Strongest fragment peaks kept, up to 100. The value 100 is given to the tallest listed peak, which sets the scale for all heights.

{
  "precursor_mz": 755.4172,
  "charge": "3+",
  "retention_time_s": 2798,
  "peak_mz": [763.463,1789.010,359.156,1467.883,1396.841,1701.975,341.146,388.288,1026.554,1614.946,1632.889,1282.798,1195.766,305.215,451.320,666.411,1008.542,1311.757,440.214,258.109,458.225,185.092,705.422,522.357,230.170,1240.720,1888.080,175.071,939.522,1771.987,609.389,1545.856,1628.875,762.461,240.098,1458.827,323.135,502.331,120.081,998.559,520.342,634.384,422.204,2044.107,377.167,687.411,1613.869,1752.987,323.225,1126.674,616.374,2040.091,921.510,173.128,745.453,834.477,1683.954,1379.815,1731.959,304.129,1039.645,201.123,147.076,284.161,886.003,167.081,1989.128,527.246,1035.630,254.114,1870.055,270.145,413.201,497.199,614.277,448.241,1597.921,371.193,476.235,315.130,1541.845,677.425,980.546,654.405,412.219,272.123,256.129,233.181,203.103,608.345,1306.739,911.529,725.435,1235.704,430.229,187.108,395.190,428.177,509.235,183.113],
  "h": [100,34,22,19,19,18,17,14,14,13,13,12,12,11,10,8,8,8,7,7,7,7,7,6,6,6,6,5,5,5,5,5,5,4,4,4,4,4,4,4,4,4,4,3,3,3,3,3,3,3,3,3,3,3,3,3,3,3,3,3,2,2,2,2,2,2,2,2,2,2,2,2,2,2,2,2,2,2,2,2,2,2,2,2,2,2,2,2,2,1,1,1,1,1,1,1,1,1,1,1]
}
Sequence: SSTTVSSFANSK(+304.21)PGSAK(+304.21) (high)
Mods: a TMTpro tag on K12 and a TMTpro tag on K17; Monoisotopic mass: 2263.2305 Da; Precursor error: -0.3 ppm; Bond coverage: 15 of 16; Measured neutral mass: 2263.230 Da
Marked peaks: 763.463 is y5 | 1789.010 is y12 | 359.156 is b4-H2O | 1467.883 is y9 | 1396.841 is y8 | 1701.975 is y11 | 1614.946 is y10 | 1282.798 is y7 | 1195.766 is y6 | 305.215 is tag ion | 451.320 is y1 | 666.411 is y4 | 258.109 is b3-H2O | 458.225 is b5-H2O | 185.092 is internal TT-H2O | 705.422 is internal ANSK(+304.21) | 522.357 is y2 | 1888.080 is y13 | 175.071 is b2 | 1771.987 is y12-NH3 | 609.389 is y3 | 502.331 is internal SK(+304.21)-H2O | 120.081 is immonium F | 520.342 is internal SK(+304.21) | 634.384 is internal NSK(+304.21) | 377.167 is b4 | 616.374 is internal NSK(+304.21)-H2O | 173.128 is internal TV-CO | 745.453 is y5-H2O | 1683.954 is y11-H2O | 1379.815 is y8-NH3 | 201.123 is internal TV | 147.076 is a2 | 886.003 is y12-H2O++ | 1989.128 is y14 | 1870.055 is y13-H2O | 448.241 is a5 | 1597.921 is y10-NH3 | 476.235 is b5 | 203.103 is internal TT | 725.435 is y9-H2O++ | 187.108 is internal VS | 183.113 is internal TV-H2O

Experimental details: Sampled organism(s): Rattus norvegicus. Recorded for this sample: material: hippocampus; time: young adult (8 weeks old at start); tmt mix: ethanol gavage and water gavage rats; fraction: 6. Digestion of the proteins employed trypsin. Instrument | Q Exactive HF.